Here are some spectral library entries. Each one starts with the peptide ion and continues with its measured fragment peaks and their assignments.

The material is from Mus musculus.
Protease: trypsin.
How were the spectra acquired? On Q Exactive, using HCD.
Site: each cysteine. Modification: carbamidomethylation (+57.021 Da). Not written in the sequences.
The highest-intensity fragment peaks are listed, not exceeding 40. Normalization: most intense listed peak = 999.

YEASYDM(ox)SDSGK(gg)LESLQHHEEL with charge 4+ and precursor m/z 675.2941
```
202.086   135
223.107   264 (internal SY-CO)
243.133   133 (y_2-H2O)
251.102   49 (internal SY)
263.069   65 (internal DM(ox))
265.117   999 (a_2)
279.097   53 (internal YD)
293.112   577 (b_2)
304.127   47
364.149   107 (b_3)
366.129   47 (internal SYD)
437.166   63 (internal ASYD)
527.245   109 (y_4)
575.801   54
637.312   55
656.311   46
657.303   52 (y_16^3)
661.331   124
664.303   161 (y_5)
705.858   63
731.866   52
749.994   108 (y_18^3)
755.390   61
775.332   116 (y_6-NH3)
779.345   49
810.899   192 (y_13^2)
868.414   107 (y_14^2)
874.460   117
911.927   412 (y_15^2)
985.447   48 (y_16^2)
985.938   120
992.480   214 (y_8)
1010.966   55 (y_17-CH4SO^2)
1033.950   48 (y_17-H2O^2)
1042.957   221 (y_17^2)
1076.569   55
1103.494   64
1121.512   142 (y_9)
1150.589   128
1234.607   140 (y_10)
```
Estimated probability: 99%

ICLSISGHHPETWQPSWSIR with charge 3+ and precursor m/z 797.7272
```
175.118   114 (y_1)
183.112   65
246.127   433 (a_2)
257.095   189
274.121   950 (b_2)
296.196   141
343.143   83 (internal CLS-H2O)
361.154   76 (internal CLS)
373.203   69 (y_6^2)
387.206   127 (b_3)
419.177   117 (internal SGHH)
456.227   128 (b_4-H2O)
474.236   79 (b_4)
482.237   73
532.261   59
591.300   85
595.319   83
619.293   173
704.382   92
732.379   213
745.398   838 (y_6)
753.361   87 (y_12-H2O^2)
760.037   74
762.374   177 (y_12^2)
762.867   93
859.411   88 (y_14^2)
873.454   184 (y_7)
892.408   65
902.928   336 (y_15^2)
959.471   243 (y_16^2)
993.986   61 (y_17-H2O^2)
994.476   98 (y_17-NH3^2)
1002.987   822 (y_17^2)
1005.493   87 (b_9)
1050.523   110 (y_18-H2O^2)
1059.530   878 (y_8)
1139.542   286 (y_19^2)
1160.587   127 (y_9)
1386.678   999 (y_11)
1523.727   175 (y_12)
```
Estimated probability: 99%